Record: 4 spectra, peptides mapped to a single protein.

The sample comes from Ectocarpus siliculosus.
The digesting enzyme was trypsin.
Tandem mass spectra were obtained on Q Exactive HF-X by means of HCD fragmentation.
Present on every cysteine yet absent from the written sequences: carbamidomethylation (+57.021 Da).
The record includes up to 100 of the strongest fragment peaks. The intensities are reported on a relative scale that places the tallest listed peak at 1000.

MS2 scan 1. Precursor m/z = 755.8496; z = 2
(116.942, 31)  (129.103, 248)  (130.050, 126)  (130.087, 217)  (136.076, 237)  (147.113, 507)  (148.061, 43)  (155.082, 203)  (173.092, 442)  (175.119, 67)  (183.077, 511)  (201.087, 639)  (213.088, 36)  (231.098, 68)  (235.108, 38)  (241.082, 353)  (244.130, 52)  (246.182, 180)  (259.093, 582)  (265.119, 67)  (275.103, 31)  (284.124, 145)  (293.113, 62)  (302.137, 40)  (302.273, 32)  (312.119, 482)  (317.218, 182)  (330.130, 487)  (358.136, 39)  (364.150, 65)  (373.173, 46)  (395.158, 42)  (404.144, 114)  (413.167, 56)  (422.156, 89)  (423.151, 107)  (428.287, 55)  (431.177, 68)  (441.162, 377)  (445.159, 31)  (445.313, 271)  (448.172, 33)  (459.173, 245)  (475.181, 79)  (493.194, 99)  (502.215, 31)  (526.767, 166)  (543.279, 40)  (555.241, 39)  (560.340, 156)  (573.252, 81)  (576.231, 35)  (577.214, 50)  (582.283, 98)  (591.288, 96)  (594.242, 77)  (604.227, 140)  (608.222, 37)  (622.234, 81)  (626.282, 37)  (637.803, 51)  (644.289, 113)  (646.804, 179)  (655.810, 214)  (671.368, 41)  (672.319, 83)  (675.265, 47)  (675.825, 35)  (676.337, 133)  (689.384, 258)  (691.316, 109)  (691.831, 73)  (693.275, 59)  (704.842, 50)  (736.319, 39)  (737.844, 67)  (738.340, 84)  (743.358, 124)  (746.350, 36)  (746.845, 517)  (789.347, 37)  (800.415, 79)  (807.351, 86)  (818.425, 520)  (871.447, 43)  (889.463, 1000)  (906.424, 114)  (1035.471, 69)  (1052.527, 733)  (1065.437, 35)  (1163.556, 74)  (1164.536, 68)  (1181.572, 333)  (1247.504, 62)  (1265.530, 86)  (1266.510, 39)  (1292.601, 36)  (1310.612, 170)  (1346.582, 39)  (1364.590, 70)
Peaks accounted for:
147.113: y1
246.182: y2
317.218: y3
445.313: y4
560.340: y5
689.384: y6
818.425: y7
889.463: y8
1052.527: y9
526.767: y9^2
1181.572: y10
591.288: y10^2
1310.612: y11
655.810: y11^2
201.087: b2
330.130: b3
459.173: b4
622.234: b5
693.275: b6
1364.590: b12
129.103: y1-18
130.087: y1-17
428.287: y4-17
671.368: y6-18
800.415: y7-18
871.447: y8-18
1163.556: y10-18
1164.536: y10-17
582.283: y10-18^2
1292.601: y11-18
646.804: y11-18^2
183.077: b2-18
312.119: b3-18
441.162: b4-18
604.227: b5-18
675.265: b6-18
1247.504: b11-18
1346.582: b12-18
173.092: a2
302.137: a3
431.177: a4
594.242: a5
746.845: precursor-18^2
231.098: int(EE-28)
235.108: int(YA)
241.082: int(EE-18)
244.130: int(DK)
259.093: int(EE)
265.119: int(EY-28)
275.103: int(EY-18)
293.113: int(EY)
364.150: int(EYA)
373.173: int(EDK)
404.144: int(EEY-18)
422.156: int(EEY)
445.159: int(AEED)
493.194: int(AEEY)
502.215: int(EEDK)
136.076: immonium Y
Best hit: EAEEYAEEDKAVK, probability 99%

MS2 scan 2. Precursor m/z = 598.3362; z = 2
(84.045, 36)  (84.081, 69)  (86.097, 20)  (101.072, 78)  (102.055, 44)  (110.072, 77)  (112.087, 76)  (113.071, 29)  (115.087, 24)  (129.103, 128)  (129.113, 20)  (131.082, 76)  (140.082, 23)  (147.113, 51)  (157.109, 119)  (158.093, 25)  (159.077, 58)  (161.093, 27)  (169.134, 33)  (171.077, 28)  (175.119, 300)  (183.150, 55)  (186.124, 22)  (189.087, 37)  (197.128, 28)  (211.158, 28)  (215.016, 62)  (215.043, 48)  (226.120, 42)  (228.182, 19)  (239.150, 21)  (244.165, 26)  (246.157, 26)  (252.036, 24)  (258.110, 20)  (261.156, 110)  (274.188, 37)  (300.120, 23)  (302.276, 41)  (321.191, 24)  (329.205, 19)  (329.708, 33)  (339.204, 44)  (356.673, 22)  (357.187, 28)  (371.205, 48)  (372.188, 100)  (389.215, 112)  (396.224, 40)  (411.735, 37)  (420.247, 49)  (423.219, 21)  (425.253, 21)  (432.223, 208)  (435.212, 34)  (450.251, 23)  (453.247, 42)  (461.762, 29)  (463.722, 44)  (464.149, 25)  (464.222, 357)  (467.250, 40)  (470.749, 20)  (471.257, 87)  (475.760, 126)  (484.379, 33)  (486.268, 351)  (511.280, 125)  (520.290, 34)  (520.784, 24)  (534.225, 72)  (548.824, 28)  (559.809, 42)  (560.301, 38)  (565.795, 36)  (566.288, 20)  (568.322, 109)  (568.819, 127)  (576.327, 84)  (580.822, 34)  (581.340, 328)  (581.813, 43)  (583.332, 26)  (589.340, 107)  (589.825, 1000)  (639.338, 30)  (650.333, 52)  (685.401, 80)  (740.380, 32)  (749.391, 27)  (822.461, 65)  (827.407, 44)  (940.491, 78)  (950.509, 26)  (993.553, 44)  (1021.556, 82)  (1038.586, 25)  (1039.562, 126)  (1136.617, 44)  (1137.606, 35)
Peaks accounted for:
175.119: y1
246.157: y2
511.280: y4
639.338: y5
740.380: y6
827.407: y7
940.491: y8
470.749: y8^2
1039.562: y9
520.290: y9^2
685.401: b6
822.461: b7
411.735: b7^2
950.509: b8
475.760: b8^2
1021.556: b9
157.109: y1-18
158.093: y1-17
357.187: y3-17
239.150: b2-17
467.250: b8-17^2
129.113: a1
228.182: a2
589.340: precursor-18^2
589.825: precursor-17^2
84.045: immonium Q-17
86.097: immonium L/I
101.072: immonium Q
110.072: immonium H
112.087: immonium R-17
Best hit: RVLSTQHQAR, probability 99%

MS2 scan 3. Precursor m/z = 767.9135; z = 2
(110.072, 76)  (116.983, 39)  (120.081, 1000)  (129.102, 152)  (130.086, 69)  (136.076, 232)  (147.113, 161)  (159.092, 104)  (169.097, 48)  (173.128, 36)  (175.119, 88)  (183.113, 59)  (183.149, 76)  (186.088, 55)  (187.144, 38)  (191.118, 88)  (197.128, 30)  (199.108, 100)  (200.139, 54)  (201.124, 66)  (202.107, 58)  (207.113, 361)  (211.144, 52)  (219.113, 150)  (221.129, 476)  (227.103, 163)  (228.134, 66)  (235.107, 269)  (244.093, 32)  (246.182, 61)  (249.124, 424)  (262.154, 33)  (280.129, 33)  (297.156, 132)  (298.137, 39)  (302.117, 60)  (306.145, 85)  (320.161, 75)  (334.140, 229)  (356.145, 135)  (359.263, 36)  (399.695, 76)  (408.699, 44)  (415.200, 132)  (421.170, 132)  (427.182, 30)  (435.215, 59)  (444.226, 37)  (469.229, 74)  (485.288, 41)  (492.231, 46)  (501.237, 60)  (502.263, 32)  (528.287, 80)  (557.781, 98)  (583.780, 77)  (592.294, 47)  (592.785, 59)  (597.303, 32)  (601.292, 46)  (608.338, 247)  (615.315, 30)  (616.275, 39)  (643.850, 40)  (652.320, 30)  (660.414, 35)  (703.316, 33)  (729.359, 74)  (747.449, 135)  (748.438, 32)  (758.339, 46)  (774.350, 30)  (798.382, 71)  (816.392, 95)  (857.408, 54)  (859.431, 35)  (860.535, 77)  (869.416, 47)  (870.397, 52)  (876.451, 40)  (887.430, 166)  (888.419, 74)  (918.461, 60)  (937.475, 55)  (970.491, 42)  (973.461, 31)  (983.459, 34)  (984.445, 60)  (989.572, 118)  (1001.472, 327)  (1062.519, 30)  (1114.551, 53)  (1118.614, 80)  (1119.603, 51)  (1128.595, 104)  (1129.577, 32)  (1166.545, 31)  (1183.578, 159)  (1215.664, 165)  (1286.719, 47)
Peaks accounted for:
147.113: y1
246.182: y2
359.263: y3
660.414: y6
747.449: y7
860.535: y8
989.572: y9
1118.614: y10
1215.664: y11
608.338: y11^2
643.850: y12^2
249.124: b2
320.161: b3
129.102: y1-18
130.086: y1-17
857.408: b8-18
221.129: a2
356.145: int(PEE)
427.182: int(APEE)
469.229: int(PEEI)
120.081: immonium F
Best hit: TFAPEEISAMVLVK, probability 99%

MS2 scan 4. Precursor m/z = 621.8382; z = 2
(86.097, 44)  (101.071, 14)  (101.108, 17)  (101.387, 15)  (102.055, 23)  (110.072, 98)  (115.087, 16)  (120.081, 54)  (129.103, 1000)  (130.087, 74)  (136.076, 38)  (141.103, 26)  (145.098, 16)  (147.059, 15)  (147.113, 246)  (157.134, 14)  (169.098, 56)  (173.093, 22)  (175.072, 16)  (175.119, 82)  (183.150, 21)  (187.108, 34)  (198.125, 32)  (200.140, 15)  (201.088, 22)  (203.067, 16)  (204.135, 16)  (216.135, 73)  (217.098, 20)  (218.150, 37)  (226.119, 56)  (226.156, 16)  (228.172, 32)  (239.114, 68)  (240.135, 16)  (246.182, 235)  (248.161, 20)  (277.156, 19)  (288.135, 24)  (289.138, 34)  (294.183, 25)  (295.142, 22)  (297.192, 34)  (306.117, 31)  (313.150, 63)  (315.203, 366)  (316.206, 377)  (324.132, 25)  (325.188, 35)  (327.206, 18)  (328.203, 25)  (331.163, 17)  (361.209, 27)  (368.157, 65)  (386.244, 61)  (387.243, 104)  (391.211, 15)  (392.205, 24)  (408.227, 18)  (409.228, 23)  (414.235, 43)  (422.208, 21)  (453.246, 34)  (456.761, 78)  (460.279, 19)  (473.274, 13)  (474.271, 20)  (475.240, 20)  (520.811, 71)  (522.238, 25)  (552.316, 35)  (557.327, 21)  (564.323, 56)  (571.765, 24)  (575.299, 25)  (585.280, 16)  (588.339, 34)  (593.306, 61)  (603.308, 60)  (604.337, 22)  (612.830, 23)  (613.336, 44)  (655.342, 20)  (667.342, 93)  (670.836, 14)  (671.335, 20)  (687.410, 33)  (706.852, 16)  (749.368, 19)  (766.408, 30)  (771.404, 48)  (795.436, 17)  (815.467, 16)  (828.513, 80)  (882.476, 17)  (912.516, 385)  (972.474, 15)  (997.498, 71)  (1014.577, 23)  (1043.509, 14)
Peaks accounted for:
147.113: y1
246.182: y2
361.209: y3
460.279: y4
588.339: y5
687.410: y6
815.467: y7
912.516: y8
456.761: y8^2
520.811: y9^2
564.323: y10^2
203.067: b2
331.163: b3
655.342: b6
392.205: b7^2
882.476: b8
997.498: b9
129.103: y1-18
130.087: y1-17
228.172: y2-18
313.150: b3-18
175.072: a2
612.830: precursor-18^2
325.188: int(PQV)
327.206: int(VQV)
453.246: int(PQVQ)
552.316: int(PQVQV)
667.342: int(PQVQVD)
101.071: immonium Q
101.108: immonium K
Best hit: DSKPQVQVDVK, probability 99%
Apparently also in the isolation window: EAAGGSPAADEIR (2+, m/z 622.30): y1 175.119, b2 201.088, y5 603.308, y7 771.404, y10 972.474, y11 1043.509

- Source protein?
  Molecular chaperones GRP78/BiP/KAR2, HSP70 superfamily (HSP, D7FQC8).

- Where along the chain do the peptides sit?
  DSKPQVQVDVK (125-135), TFAPEEISAMVLVK (140-153), RVLSTQHQAR (297-306), EAEEYAEEDKAVK (546-558).

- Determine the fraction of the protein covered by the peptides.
  They account for 48 of the protein's 657 residues (7%).